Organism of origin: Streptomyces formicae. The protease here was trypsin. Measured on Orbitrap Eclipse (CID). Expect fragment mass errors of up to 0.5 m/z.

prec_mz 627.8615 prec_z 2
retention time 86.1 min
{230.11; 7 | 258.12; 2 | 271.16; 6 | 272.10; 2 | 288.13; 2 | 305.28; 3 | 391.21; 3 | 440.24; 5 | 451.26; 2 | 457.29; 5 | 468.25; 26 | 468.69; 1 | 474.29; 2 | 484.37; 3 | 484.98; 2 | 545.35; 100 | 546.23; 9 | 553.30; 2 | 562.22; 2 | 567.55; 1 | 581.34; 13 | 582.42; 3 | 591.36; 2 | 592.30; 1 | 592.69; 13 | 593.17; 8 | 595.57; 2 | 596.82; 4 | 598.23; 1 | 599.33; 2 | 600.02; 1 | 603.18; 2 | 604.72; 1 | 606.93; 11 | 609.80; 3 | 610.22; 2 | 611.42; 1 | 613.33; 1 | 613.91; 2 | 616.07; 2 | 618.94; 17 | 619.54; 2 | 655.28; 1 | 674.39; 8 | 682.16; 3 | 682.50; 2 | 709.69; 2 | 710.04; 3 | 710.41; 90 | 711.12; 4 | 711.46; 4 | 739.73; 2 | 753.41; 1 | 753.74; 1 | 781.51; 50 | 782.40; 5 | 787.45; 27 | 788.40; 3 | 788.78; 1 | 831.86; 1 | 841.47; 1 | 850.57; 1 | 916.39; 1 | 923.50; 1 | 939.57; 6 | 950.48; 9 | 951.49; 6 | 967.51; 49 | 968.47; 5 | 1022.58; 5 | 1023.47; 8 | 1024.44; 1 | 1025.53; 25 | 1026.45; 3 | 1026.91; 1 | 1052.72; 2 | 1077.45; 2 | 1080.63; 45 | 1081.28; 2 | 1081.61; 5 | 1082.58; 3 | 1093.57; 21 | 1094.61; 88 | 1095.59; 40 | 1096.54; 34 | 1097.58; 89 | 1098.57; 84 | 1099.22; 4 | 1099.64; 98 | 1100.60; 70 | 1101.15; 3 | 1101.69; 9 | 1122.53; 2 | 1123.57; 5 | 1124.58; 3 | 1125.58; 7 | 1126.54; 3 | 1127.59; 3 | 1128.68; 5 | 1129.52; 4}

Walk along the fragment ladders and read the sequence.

With a charge of 2+, the precursor at m/z 627.8615 amounts to 1253.708 Da as a neutral molecule.

y series, C-terminal residue first, counted from water plus a proton (19.018):
y ion 545.35: +526.33 = a gap, not read here
y ion 674.39: +129.04 = E
y ion 787.45: +113.06 = L/I
The last y ion falls 467.27 short of MH+, which corresponds to Y with the terminal +304.21

b ions in order from the N-terminus, measured from a proton (1.007):
b1 468.25: +467.24 = Y with the terminal +304.21
b2 581.34: +113.09 = L/I
b3 710.41: +129.07 = E
b4 781.51: +71.10 = A
b5 967.51: +186.00 = W
b6 1080.63: +113.12 = L/I
Spacing between the final b ion and MH+ minus water: 156.08 = R

Peptide: (tmtpro)-YIEAWLR | calculated mass: 1253.709 Da. The steps do not tell L from I, so the letters chosen there are not shown by the ladders.

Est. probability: 0.99
Fragment matches:
ion	m/z
y2-NH3	271.16
a1	440.24
y3-NH3	457.29
b1	468.25
y4	545.35
y4 iso1	546.23
b2	581.34
b2 iso1	582.42
precursor-H2O 2+	618.94
y5	674.39
b3	710.41
b4	781.51
b4 iso1	782.40
y6	787.45
y6 iso1	788.40
a5	939.57
b5-NH3	950.48
b5-NH3 iso1	951.49
b5	967.51
b5 iso1	968.47
b6	1080.63